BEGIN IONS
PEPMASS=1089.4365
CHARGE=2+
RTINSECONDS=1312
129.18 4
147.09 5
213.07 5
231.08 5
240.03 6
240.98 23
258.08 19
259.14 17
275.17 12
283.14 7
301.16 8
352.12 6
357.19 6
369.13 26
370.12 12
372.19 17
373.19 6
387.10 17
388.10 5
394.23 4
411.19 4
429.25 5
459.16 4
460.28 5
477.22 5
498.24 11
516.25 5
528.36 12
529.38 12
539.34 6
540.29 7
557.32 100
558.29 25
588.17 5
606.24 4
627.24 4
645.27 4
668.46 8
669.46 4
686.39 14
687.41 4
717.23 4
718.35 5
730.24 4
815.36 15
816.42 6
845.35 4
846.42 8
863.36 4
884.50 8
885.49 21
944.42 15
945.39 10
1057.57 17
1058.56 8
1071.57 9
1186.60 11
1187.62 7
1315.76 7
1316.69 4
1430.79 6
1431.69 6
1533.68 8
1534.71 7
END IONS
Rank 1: EEQEECDEELEEEPGQGAK
Match probability: 0.99
Next best: -
Calculated mass: 2176.8590 Da | Error: -0.3 ppm | Explained intensity: 73% | From protein: Band 4.1-like protein 2 (Epb41l2, O70318) | Position in protein: 751-769 | Protein's organism: Mus musculus | Measured neutral mass: 2176.858 Da | Residues whose order the peaks leave open: G15-Q16, G17-A18
Matched peaks:
- 129.18: y1-H2O
- 147.09: y1
- 231.08: a2
- 240.98: b2-H2O
- 258.08: y3-NH3
- 259.14: b2
- 275.17: y3
- 369.13: b3-H2O
- 387.10: b3
- 388.10: b3 M+1
- 460.28: y5
- 498.24: b4-H2O
- 516.25: b4
- 539.34: y6-H2O
- 540.29: y6-NH3
- 557.32: y6
- 558.29: y6 M+1
- 627.24: b5-H2O
- 645.27: b5
- 668.46: y7-H2O
- 669.46: y7-H2O M+1
- 686.39: y7
- 687.41: y7 M+1
- 730.24: b6-H2O
- 815.36: y8
- 816.42: y8 M+1
- 845.35: b7-H2O
- 846.42: b7-NH3
- 863.36: b7
- 944.42: y9
- 945.39: y9 M+1
- 1057.57: y10
- 1058.56: y10 M+1
- 1186.60: y11
- 1187.62: y11 M+1
- 1315.76: y12
- 1316.69: y12 M+1
- 1430.79: y13
- 1431.69: y13 M+1
- 1533.68: y14
- 1534.71: y14 M+1

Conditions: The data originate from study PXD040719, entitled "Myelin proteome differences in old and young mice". Sample source (organism): Mus musculus. The sample: strain: C57BL/6J; material: sciatic nerve myelin fraction (pooled nerves); extract: myelin isolated by sucrose gradient ultracentrifugation. Digestion: trypsin. Acquired on Orbitrap Fusion Lumos with HCD. Fragment tolerance: 0.5 m/z.